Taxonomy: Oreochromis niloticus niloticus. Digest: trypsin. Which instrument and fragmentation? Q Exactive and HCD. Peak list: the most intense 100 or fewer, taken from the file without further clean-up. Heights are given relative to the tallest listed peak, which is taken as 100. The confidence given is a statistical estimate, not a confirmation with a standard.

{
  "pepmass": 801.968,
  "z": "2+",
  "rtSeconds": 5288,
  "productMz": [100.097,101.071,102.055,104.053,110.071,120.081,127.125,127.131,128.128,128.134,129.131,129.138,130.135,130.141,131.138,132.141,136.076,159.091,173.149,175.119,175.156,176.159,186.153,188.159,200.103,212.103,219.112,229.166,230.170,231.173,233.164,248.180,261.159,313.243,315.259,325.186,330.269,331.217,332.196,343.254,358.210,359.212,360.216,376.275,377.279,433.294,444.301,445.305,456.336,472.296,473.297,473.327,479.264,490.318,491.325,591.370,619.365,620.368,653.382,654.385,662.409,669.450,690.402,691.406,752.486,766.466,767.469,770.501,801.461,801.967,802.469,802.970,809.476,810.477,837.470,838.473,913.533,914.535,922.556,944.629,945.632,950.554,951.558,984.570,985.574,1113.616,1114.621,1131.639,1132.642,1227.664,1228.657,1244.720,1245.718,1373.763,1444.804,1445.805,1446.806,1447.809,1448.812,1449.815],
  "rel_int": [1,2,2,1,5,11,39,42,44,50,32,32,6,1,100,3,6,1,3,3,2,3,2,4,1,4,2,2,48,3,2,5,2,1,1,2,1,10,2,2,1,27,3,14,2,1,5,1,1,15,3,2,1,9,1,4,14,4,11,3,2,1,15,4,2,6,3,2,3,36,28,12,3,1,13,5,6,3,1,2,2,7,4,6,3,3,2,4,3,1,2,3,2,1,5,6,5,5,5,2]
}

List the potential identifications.
(tmt)-ELFAFLYNK(tmt)
P(correct): 0.99

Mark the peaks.
102.055 imm(E) | 120.081 imm(F) | 127.125 reporter ion | 127.131 reporter ion | 128.128 reporter ion | 128.134 reporter ion | 129.131 reporter ion | 129.138 reporter ion | 130.135 reporter ion | 130.141 reporter ion | 131.138 reporter ion | 132.141 reporter ion isotope | 136.076 imm(Y) | 219.112 int. FA | 230.170 cleaved tag | 231.173 cleaved tag isotope | 233.164 int. LF-CO | 261.159 int. LF | 331.217 a1 | 332.196 int. LFA | 359.212 b1 | 360.216 b1 isotope | 376.275 y1 | 377.279 y1 isotope | 444.301 a2 | 445.305 a2 isotope | 472.296 b2 | 473.297 b2 isotope | 479.264 int. LFAF | 490.318 y2 | 491.325 y2 isotope | 591.370 a3 | 619.365 b3 | 620.368 b3 isotope | 653.382 y3 | 654.385 y3 isotope | 662.409 a4 | 690.402 b4 | 691.406 b4 isotope | 766.466 y4 | 767.469 y4 isotope | 801.967 p²⁺ | 802.469 p²⁺ isotope | 802.970 p²⁺ 2nd isotope | 809.476 a5 | 810.477 a5 isotope | 837.470 b5 | 838.473 b5 isotope | 913.533 y5 | 914.535 y5 isotope | 922.556 a6 | 950.554 b6 | 951.558 b6 isotope | 984.570 y6 | 985.574 y6 isotope | 1113.616 b7 | 1114.621 b7 isotope | 1131.639 y7 | 1132.642 y7 isotope | 1227.664 b8 | 1228.657 b8 isotope | 1244.720 y8 | 1245.718 y8 isotope

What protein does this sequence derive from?
Uridylate-specific endoribonuclease (ENDOU, I3KSE6), residues 218 to 226.

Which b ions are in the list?
b1, b2, b3, b4, b5, b6, b7 and b8.